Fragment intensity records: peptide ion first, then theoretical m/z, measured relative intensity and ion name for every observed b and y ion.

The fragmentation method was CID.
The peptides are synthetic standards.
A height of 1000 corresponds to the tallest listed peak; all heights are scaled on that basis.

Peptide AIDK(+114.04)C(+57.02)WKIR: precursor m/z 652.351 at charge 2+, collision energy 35
288.203   180 (y2); 300.155   20 (b3); 416.298   190 (y3); 502.777   1000 (y6++); 508.753   20 (b7++); 542.293   90 (b4)
560.290   740 (y7++); 565.295   20 (b8++); 602.377   240 (y4); 616.832   170 (y8++); 702.324   80 (b5); 762.408   290 (y5)
888.403   100 (b6); 1004.546   70 (y6); 1016.498   50 (b7); 1119.573   140 (y7); 1129.582   160 (b8)

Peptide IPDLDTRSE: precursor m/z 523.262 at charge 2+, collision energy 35
211.144   20 (b2); 326.171   40 (b3); 439.255   20 (b4); 449.735   20 (b8++); 466.720   1000 (y8++); 492.241   150 (y4)
554.282   60 (b5); 607.268   90 (y5); 720.352   60 (y6); 835.379   130 (y7); 932.432   90 (y8)

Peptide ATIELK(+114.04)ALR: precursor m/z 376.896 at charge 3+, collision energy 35
144.605   50 (y2++); 173.092   110 (b2); 175.119   30 (y1); 286.176   20 (b3); 288.203   60 (y2); 301.193   180 (y4++)
357.735   340 (y5++); 359.240   330 (y3); 385.724   20 (b6++); 415.219   40 (b4); 421.243   20 (b7++); 422.256   120 (y6++)
478.798   1000 (y7++); 528.303   40 (b5); 529.322   70 (y8++); 601.378   10 (y4); 714.462   10 (y5); 843.505   10 (y6)

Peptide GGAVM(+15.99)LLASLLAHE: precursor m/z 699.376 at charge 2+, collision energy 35
285.119   210 (y2); 356.156   220 (y3); 432.191   90 (b5); 469.241   490 (y4); 545.275   250 (b6); 557.302   50 (y10++)
582.325   270 (y5); 606.836   210 (y11++); 625.850   290 (b13++); 642.355   20 (y12++); 658.359   560 (b7); 669.357   810 (y6)
670.866   190 (y13++); 729.396   500 (b8); 740.394   1000 (y7); 816.428   160 (b9); 853.478   580 (y8); 929.512   240 (b10)
966.562   390 (y9); 1042.597   280 (b11); 1113.597   600 (y10); 1212.666   10 (y11); 1250.693   10 (b13)

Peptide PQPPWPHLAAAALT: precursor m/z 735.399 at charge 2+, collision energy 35
226.119   140 (b2); 233.150   10 (y2); 446.261   20 (y5); 477.253   10 (b8++); 512.772   30 (b9++); 517.298   30 (y6)
548.290   80 (b10++); 574.317   20 (y11++); 583.809   220 (b11++); 606.303   200 (b5); 619.327   800 (b12++); 622.843   370 (y12++)
630.382   30 (y7); 675.870   1000 (b13++); 686.872   40 (y13++); 703.356   70 (b6); 767.441   10 (y8); 840.415   30 (b7)
864.494   150 (y9); 953.499   90 (b8); 1024.536   80 (b9); 1050.573   10 (y10); 1095.573   40 (b10); 1147.626   50 (y11)
1166.611   40 (b11); 1237.648   50 (b12); 1244.679   670 (y12)

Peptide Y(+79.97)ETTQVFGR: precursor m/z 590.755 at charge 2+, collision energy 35
175.119   40 (y1); 232.140   400 (y2); 373.080   340 (b2); 379.209   1000 (y3); 404.719   30 (y7++); 469.241   40 (y8++)
474.127   200 (b3); 478.277   870 (y4); 575.175   110 (b4); 606.336   220 (y5); 703.233   290 (b5); 707.383   270 (y6)
802.302   710 (b6); 808.431   700 (y7); 937.474   40 (y8); 949.370   530 (b7); 1006.392   80 (b8)

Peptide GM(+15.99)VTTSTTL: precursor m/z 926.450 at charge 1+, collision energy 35
304.133   28 (b3); 405.180   111 (b4); 506.228   333 (b5); 522.277   250 (y5); 593.260   361 (b6); 623.325   694 (y6)
694.308   639 (b7); 722.393   222 (y7); 795.355   1000 (b8)